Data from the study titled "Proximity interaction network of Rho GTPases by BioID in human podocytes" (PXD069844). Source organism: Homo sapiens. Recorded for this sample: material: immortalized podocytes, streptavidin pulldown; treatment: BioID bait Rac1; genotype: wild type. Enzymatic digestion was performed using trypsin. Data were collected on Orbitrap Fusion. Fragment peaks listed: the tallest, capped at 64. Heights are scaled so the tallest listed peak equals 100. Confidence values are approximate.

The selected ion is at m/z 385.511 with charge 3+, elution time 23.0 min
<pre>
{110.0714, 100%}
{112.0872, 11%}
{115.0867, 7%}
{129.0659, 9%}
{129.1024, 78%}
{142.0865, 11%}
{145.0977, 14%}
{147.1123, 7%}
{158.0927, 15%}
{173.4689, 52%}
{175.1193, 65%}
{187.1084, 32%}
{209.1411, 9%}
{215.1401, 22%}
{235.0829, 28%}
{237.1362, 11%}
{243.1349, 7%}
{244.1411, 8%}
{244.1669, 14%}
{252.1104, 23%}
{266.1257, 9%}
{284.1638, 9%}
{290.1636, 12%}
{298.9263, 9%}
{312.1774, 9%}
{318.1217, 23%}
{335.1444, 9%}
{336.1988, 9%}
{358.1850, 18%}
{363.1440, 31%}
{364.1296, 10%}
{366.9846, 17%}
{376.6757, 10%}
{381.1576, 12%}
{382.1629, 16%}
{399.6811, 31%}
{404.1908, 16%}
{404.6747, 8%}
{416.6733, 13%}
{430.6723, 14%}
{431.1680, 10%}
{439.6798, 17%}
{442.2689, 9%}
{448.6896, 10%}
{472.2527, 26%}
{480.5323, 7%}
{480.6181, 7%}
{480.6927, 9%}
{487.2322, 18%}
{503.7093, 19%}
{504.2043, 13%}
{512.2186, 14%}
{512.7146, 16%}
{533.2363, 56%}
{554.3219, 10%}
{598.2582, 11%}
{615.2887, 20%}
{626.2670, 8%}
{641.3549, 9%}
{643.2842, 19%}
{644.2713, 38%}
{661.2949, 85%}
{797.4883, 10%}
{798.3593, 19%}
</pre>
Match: LENHQENS(+27.99)R (confidence 85%)
Calculated mass: 1153.5112 Da | Cleavages seen: 6 of 8 | Taxon: Homo sapiens | Stretches of unproven order: L1-E2, N7-S8
Annotated peaks:
175.12 → y1 +R
404.19 → y3 +NS(+27.99)
533.24 → y4 +E
661.29 → y5 +Q
798.36 → y6 +H
399.68 → y6^2+
243.13 → b2 +LE
158.09 → y1-17
643.28 → y5-18
644.27 → y5-17
512.22 → y8-18^2+
512.71 → y8-17^2+
215.14 → a2
363.14 → ENH-18 internal
381.16 → ENH internal
110.07 → Imm-H
112.09 → Imm-R-17